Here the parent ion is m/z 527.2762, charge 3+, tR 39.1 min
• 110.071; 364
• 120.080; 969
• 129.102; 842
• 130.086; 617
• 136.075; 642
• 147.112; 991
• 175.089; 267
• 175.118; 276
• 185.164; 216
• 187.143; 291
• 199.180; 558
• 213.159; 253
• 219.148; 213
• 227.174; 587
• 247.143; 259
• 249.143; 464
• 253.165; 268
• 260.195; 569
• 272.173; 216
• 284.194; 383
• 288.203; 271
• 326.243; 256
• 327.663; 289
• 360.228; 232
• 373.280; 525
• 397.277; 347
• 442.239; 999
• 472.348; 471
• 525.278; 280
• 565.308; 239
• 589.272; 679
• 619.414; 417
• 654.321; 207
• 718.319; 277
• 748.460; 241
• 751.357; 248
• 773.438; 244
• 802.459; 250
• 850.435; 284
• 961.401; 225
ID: LRGDM[Oxidation]ENEFVLIK
Confidence: 99%
Could also be: n/a
Elemental formula: C69H114N18O22S
Theoretical neutral mass: 1578.8076 Da
Explained intensity: 71%
Bonds covered: 9 of 12
From protein: Keratin, type II cytoskeletal 8 (KRT8, A0A8C0TLW9)
Protein positions: 193-205
Measured neutral mass: 1578.807 Da
Stretches of unproven order: L1-D4
Marked peaks:
- 120.080: immonium F
- 129.102: y1-H2O
- 130.086: y1-NH3
- 147.112: y1
- 185.164: int VL-CO
- 187.143: y3++
- 199.180: int LI-CO
- 213.159: int VL
- 219.148: int FV-CO
- 227.174: int LI
- 247.143: int FV
- 253.165: b2-NH3
- 260.195: y2
- 326.243: int VLI
- 360.228: int FVL
- 373.280: y3
- 442.239: b4
- 472.348: y4
- 525.278: b5-CH4SO
- 589.272: b5
- 619.414: y5
- 654.321: b6-CH4SO
- 718.319: b6
- 748.460: y6
- 961.401: b8

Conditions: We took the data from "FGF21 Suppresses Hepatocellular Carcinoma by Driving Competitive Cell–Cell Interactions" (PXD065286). Derived from Canis lupus familiaris. The sample: strain: MDCK; material: cells; genotype: FLAG-tagged ASK1 stable expression with tetracycline-inducible Scrib shRNA; extract: biotin switch, anti-FLAG immunoprecipitation of ASK1, trypsin digest. The sample was digested using trypsin. The measurements were made on Q Exactive.